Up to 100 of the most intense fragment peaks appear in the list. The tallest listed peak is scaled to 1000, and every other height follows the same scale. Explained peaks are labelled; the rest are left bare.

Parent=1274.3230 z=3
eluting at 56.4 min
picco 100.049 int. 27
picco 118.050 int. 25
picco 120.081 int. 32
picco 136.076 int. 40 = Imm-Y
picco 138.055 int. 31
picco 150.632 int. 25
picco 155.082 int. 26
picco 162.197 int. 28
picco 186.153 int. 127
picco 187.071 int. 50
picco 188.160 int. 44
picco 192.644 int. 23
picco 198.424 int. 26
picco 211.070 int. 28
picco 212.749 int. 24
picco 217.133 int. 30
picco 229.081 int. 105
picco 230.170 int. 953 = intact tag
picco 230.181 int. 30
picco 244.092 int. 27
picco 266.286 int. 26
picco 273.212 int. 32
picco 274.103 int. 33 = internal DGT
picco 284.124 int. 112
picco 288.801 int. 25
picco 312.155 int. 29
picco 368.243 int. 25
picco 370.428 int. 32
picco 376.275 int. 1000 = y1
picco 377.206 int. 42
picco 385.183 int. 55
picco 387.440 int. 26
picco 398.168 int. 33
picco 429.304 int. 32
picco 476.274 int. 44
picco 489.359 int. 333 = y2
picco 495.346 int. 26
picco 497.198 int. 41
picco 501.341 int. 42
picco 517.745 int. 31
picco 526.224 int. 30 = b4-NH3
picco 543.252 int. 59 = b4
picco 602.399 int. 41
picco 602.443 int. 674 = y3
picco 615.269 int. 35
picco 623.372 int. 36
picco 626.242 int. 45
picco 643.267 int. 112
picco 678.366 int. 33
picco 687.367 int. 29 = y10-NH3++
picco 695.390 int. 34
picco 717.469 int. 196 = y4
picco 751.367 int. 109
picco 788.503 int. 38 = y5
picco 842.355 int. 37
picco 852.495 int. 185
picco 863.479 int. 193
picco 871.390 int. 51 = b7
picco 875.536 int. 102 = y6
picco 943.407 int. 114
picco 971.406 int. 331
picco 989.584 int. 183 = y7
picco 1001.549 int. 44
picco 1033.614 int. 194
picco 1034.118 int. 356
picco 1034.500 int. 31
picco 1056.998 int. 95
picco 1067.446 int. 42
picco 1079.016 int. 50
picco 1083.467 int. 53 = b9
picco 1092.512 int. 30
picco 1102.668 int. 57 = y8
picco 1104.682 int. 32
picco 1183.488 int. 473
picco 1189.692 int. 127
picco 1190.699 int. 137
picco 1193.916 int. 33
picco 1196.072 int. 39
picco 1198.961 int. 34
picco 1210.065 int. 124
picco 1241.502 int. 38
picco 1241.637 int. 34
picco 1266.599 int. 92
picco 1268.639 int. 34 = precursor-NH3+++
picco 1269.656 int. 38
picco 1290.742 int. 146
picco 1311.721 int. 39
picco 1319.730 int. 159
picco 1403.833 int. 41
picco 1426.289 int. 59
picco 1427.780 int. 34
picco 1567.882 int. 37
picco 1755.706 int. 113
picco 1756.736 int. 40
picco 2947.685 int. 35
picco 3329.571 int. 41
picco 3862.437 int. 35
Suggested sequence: QREEQAEPDGTEVADK[+229.1629]AAYLQC[+57.0215]LNSADLLK[+229.1629] (very likely, 90%)
Modifications: a TMT 6/10/11-plex tag on K16, carbamidomethylation on C22 and a TMT 6/10/11-plex tag on K30
Elemental formula: C157[13C]8H268N42[15N]2O57S
Monoisotopic mass: 3819.9355 Da
Explained intensity: 41%
Cleavages seen: 11 of 29
Protein match: Myosin-8 (Myh8, P13542)
Location: 371-400
Taxon: Mus musculus
Measured neutral mass: 3819.947 Da

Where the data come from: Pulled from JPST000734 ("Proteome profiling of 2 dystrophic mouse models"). The sample was sourced from Mus musculus. Conditions of this sample: strain: C57BL/6 background; material: tibialis anterior muscle; health: mixed: healthy and Duchenne muscular dystrophy models; time: 16 weeks of age; multiplexed genotypes: wild type, mdx, mdx52 (3 mice each); fraction: IEF fraction 06. The peptides come from proteins digested with trypsin. Instrument: Q Exactive (fragmentation by HCD).